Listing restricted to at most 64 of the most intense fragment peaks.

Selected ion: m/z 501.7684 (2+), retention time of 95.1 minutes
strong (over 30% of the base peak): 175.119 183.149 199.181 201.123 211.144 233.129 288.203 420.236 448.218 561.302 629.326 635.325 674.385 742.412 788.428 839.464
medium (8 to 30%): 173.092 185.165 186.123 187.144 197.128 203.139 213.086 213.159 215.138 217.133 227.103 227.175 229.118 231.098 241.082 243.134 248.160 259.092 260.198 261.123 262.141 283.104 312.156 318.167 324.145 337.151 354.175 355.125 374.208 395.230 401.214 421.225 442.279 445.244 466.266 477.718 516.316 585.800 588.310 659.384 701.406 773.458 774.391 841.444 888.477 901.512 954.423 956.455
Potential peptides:
  YPLYAFTK	0.99
Chemical formula: C51H71N9O12
Error: +0.0 ppm
Matched intensity: 27%
Cleavages seen: 6 of 7
Source protein: DMSO reductase chain A (dmsA, O67280)
Location: 814-821
Observed mass: 1001.522 Da
Specificity: one end was not made by the enzyme
Labelled peaks:
248.16  y(2)
395.23  y(3)
466.27  y(4)
629.33  y(5)
742.41  y(6)
839.46  y(7)
420.24  y(7) 2+
261.12  b(2)
374.21  b(3)
233.13  a(2)
445.24  PLYA internal

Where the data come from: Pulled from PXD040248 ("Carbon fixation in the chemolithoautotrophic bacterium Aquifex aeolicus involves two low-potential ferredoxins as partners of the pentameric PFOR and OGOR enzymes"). Source organism: Aquifex aeolicus. Proteolysis: trypsin. Acquisition details: instrument Q Exactive, fragmentation HCD.